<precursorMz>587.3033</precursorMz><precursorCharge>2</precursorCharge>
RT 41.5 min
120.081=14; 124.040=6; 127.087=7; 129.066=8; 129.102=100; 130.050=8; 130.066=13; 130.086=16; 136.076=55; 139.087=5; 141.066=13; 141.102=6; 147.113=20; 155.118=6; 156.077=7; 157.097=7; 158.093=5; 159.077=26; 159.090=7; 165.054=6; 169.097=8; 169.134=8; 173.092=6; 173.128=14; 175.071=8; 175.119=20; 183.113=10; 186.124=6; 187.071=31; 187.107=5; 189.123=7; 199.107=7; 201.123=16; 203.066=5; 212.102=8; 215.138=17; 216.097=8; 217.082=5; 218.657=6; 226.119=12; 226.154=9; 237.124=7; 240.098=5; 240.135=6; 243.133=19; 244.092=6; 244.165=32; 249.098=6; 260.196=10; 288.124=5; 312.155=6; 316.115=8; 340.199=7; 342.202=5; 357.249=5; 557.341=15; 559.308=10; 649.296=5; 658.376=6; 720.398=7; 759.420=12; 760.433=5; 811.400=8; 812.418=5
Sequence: GEEVTVSDLPK
How sure: 99%
PTMs: none; Elemental formula: C50H84N12O20; Monoisotopic mass: 1172.5925 Da; Explained intensity: 37%; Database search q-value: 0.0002; Neutral mass: 1172.592 Da; Order taken from the database: G1-E2, S7-D8
What each peak is: 129.102 y1-H2O, 130.086 y1-NH3, 147.113 y1, 159.077 a2, 187.071 b2, 226.154 y2-H2O, 244.165 y2, 316.115 b3, 357.249 y3, 559.308 y5, 658.376 y6, 759.420 y7

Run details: Experimental condition: material: conidial surface peptides (trypsin shaving); medium: potato dextrose agar. Cleaved with trypsin. The instrument used was Q Exactive HF.